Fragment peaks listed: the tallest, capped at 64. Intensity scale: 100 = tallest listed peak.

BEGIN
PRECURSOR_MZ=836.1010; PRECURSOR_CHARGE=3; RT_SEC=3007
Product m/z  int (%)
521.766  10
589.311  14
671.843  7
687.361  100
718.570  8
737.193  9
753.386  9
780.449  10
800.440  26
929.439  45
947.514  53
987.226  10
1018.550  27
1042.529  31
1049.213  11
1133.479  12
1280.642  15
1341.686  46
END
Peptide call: SPGALYPNEIIADFAFLPFGGGPR (90%)
Modifications: none; Elemental formula: C119H172N28O32; Calculated monoisotopic mass: 2505.2692 Da; Cleavages seen: 8 of 23; Neutral mass: 2505.281 Da; Order taken from the database: S1-E9, I11-A12, P18-R24
Interpreted peaks: y7 = 687.361 | y8 = 800.440 | b9 = 929.439 | y9 = 947.514 | y10 = 1018.550 | b10 = 1042.529 | y12 = 1280.642 | b13 = 1341.686

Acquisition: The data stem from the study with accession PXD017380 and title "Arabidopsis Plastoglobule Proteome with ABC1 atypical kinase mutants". The sample analysed here came from Arabidopsis thaliana. Sample details: strain: Col-0; time: 2.5 weeks growth; medium: soil, 16 hour photoperiod. Digestion was done with trypsin. The experiment used Q Exactive as its mass spectrometer.